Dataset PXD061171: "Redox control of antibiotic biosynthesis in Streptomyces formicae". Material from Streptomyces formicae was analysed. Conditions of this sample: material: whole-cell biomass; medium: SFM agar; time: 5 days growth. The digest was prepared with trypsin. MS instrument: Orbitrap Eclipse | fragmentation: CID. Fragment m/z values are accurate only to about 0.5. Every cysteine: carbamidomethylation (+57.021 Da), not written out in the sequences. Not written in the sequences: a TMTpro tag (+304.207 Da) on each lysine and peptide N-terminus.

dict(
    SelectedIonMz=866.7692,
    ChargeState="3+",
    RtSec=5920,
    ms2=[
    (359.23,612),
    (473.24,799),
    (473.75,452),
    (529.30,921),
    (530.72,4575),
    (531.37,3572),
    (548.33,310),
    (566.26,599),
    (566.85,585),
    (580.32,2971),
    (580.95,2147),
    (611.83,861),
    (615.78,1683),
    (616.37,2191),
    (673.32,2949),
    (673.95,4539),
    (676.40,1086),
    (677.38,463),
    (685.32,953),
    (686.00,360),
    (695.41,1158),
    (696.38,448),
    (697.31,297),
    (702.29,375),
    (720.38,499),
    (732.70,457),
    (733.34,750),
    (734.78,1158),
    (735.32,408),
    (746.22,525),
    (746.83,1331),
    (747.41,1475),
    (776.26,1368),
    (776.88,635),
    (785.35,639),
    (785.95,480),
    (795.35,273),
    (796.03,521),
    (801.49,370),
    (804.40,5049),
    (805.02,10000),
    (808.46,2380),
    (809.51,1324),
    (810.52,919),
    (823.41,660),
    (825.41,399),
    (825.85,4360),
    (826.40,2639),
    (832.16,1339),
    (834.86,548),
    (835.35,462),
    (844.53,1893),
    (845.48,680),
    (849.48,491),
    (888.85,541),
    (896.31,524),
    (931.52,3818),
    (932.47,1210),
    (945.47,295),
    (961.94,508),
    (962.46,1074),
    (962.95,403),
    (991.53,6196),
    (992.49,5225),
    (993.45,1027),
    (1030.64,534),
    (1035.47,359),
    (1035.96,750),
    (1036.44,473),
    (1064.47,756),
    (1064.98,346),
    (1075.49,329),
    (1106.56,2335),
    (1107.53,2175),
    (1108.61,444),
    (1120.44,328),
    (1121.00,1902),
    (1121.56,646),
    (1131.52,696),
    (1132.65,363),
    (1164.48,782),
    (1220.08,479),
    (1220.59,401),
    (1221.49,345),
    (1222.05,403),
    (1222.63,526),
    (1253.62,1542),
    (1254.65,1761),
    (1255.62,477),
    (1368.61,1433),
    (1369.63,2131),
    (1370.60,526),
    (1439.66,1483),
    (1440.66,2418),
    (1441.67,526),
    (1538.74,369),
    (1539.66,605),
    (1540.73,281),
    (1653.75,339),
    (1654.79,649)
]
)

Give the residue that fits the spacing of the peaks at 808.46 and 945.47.
The residue matching the gap of 137.01 is histidine (H), residue mass 137.06.

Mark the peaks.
{"359.23": "y3", "529.30": "y5", "676.40": "y6", "823.41": "y7", "991.53": "y9", "1106.56": "y10", "1253.62": "y11", "1368.61": "y12", "685.32": "y12^2+", "1439.66": "y13", "720.38": "y13^2+", "1538.74": "y14", "1653.75": "y15", "548.33": "b3", "695.41": "b4", "808.46": "b5", "945.47": "b6", "530.72": "b7^2+", "580.32": "b8^2+", "615.78": "b9^2+", "673.32": "b10^2+", "746.83": "b11^2+", "804.40": "b12^2+", "962.46": "b15^2+", "1035.47": "b16^2+", "1121.00": "b18^2+", "696.38": "b4 13C", "809.51": "b5 13C"}

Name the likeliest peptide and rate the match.
EGGFIHDVADFDPAFFGISPR
Chance of being right: 99%

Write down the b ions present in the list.
b3, b4, b5, b6, b7, b8, b9, b10, b11, b12, b15, b16 and b18.

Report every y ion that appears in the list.
y3, y5, y6, y7, y9, y10, y11, y12, y13, y14 and y15.